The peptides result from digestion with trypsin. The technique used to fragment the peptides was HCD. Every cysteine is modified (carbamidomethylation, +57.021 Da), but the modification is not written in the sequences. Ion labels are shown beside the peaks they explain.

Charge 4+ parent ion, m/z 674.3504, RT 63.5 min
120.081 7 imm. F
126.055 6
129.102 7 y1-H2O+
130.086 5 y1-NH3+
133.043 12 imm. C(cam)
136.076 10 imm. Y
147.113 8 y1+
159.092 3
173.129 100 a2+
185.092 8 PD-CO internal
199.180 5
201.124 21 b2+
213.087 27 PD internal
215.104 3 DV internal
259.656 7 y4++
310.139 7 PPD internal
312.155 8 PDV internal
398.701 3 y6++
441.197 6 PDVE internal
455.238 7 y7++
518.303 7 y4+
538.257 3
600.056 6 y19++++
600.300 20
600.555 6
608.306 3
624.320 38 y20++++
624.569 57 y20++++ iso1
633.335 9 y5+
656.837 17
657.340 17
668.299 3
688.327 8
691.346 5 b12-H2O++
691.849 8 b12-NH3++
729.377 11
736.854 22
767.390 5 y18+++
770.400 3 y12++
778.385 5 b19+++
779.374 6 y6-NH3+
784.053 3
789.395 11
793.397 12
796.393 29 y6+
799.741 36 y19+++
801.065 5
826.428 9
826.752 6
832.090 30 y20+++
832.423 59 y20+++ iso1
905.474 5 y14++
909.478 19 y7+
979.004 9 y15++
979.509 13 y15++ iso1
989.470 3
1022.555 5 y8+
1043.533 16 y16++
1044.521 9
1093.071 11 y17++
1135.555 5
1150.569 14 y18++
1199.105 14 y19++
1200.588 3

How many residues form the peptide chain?
Length: 22 residues.

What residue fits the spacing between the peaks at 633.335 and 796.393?
Gap 163.058: tyrosine (Y), residue mass 163.063.

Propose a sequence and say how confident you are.
SLPPDVEFNRPFLCILYDRNTK, 0.99